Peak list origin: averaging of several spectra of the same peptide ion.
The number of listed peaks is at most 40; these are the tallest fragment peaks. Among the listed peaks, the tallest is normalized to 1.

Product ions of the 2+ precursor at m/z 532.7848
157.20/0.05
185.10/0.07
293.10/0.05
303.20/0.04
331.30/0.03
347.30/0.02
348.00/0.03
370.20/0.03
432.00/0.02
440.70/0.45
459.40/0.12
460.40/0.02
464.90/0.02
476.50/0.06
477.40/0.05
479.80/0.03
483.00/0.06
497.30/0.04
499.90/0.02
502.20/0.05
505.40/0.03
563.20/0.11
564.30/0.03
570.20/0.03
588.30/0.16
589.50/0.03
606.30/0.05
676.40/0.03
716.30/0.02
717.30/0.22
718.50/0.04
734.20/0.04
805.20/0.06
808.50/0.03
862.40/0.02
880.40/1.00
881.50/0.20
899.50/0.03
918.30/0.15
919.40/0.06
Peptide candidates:
#1 AIYEEGAAIK [99%]
PTMs: none
Backbone bonds with an ion: 8 of 9
Species: Schizosaccharomyces pombe
Order taken from the database: G6-A7
Explained peaks: 880.40 y8, 440.70 y8^2+, 717.30 y7, 881.50 y8 isotope, 588.30 y6, 918.30 b9, 459.40 y5, 185.10 b2, 919.40 b9 isotope, 805.20 b8, 606.30 b5, 157.20 a2, 497.30 y9^2+, 734.20 b7, 331.30 y3, 348.00 b3, 570.20 y6-18, 460.40 y5 isotope, 716.30 b7-18, 862.40 y8-18

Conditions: The sample is from Schizosaccharomyces pombe. Precursors were fragmented using CID. Expect fragment mass errors of up to 0.5 m/z.